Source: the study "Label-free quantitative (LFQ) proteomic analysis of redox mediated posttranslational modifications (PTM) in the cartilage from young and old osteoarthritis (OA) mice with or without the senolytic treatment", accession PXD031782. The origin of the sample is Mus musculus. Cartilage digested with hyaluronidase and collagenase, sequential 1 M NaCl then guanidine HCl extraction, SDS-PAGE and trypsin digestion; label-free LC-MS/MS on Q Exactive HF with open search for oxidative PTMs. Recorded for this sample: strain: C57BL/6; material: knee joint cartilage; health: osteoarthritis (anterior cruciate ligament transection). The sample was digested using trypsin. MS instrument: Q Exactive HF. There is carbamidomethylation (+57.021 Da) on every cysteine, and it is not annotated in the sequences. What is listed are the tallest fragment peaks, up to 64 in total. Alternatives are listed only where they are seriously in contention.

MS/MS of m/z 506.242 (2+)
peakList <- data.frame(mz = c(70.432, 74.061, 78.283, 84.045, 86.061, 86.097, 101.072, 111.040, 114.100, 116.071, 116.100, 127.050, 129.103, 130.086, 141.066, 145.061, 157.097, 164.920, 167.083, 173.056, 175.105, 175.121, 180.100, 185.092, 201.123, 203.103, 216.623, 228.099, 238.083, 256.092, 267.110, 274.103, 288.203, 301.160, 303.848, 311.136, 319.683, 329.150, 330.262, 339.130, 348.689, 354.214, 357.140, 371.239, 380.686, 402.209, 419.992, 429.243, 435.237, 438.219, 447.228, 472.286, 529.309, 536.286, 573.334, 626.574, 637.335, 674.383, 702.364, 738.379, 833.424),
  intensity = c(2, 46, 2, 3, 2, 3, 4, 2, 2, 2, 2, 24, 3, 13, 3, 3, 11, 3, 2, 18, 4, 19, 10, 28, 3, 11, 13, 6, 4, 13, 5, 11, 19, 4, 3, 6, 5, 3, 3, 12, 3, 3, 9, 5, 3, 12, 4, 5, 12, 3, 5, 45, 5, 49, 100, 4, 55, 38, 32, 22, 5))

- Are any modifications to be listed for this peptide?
  Yes. Mods: oxidation on M7.

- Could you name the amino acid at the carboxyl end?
  Arginine, i.e. R.

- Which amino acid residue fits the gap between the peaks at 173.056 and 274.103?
  Here the gap is 101.047, a match for threonine (T) with its residue mass of 101.048.

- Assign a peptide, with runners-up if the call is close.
  GDTTTTM(ox)LR [99%]

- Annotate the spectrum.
  175.121	y1
288.203	y2
435.237	y3
536.286	y4
637.335	y5
738.379	y6
173.056	b2
274.103	b3
371.239	y3-CH4SO
472.286	y4-CH4SO
573.334	y5-CH4SO
674.383	y6-CH4SO
256.092	b3-H2O
357.140	b4-H2O
145.061	a2
74.061	Imm-T
86.097	Imm-L/I